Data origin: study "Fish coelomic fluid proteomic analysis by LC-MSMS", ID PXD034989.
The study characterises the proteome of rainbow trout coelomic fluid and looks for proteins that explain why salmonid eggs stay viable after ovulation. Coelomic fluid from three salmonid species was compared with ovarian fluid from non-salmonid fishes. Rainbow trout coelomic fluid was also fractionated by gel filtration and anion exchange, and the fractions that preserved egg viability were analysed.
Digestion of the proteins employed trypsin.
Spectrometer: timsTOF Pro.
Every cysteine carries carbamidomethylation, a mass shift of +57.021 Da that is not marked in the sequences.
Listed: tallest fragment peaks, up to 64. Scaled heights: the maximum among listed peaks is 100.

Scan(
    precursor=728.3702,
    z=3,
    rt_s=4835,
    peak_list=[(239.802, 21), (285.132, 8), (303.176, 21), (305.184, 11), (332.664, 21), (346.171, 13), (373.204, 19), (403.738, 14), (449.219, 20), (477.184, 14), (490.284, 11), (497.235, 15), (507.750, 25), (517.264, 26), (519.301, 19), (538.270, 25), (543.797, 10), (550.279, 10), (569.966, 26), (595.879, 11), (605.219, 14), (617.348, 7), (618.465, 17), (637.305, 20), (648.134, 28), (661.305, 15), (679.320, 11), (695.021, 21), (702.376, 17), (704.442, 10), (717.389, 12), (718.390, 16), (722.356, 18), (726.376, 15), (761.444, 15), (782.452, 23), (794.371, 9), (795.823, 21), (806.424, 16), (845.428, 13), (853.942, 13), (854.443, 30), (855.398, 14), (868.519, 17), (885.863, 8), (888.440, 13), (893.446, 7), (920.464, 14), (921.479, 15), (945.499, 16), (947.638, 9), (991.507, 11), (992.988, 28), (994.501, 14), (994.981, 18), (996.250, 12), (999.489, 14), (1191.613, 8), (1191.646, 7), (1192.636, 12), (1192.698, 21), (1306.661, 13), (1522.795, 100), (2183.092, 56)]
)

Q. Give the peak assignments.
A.
m/z 1522.795: y13
m/z 2183.092: precursor
m/z 992.988: y17 2+
m/z 517.264: y4
m/z 303.176: y2
m/z 722.356: precursor-H2O 3+
m/z 945.499: y8
m/z 661.305: b6
m/z 855.398: b8
m/z 845.428: y15-NH3 2+
m/z 853.942: y15 2+
m/z 346.171: b3
m/z 717.389: y6
m/z 1191.646: y10

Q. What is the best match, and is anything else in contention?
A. TPFMPSPPHFVDLTVVDQR, 0.99

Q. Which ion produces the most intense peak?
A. That's y13 at m/z 1522.795, in other words the last 13 residues (PPHFVDLTVVDQR), charge 1+.

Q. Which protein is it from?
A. Zona pellucida sperm-binding protein 2-like (LOC109113634, A0A9Q9Z942, Cyprinus carpio), residues 398 to 416.